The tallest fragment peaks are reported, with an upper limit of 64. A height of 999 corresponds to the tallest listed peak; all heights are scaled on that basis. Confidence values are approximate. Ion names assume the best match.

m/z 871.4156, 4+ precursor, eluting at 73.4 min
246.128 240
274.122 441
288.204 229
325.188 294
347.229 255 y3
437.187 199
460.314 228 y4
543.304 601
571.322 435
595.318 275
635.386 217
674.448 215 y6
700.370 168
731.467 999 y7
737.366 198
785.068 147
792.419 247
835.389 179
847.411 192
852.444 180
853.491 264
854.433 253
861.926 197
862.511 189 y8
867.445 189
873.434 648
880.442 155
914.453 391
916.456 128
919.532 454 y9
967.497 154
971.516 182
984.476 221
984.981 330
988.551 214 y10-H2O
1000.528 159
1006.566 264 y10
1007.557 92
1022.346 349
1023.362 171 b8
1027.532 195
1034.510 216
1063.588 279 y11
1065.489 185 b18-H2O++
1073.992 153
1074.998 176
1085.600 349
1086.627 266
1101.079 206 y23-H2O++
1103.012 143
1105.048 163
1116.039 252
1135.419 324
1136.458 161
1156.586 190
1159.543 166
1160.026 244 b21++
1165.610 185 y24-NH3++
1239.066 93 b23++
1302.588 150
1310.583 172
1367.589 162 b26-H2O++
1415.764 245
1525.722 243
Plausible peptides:
  [Carbamyl]-KEAESC[Carbamidomethyl]DC[Carbamidomethyl]LQGFQLTHSLGGGTGSGMGTLLISK, 15%
  [Carbamyl]-KEAESC[Carbamidomethyl]DC[Carbamidomethyl]LQGFQLTHSLGGGTGSGMGTLLLSK, 15%
Mass alone cannot separate the I and L versions.
Precursor neutral mass: 3481.633 Da

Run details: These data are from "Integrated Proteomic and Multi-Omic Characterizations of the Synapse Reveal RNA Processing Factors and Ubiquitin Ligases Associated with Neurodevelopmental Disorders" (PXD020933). Species listed for the study: Homo sapiens and Mus musculus. Proteins were proteolysed with trypsin. Tandem mass spectra were obtained on Q Exactive by means of HCD fragmentation.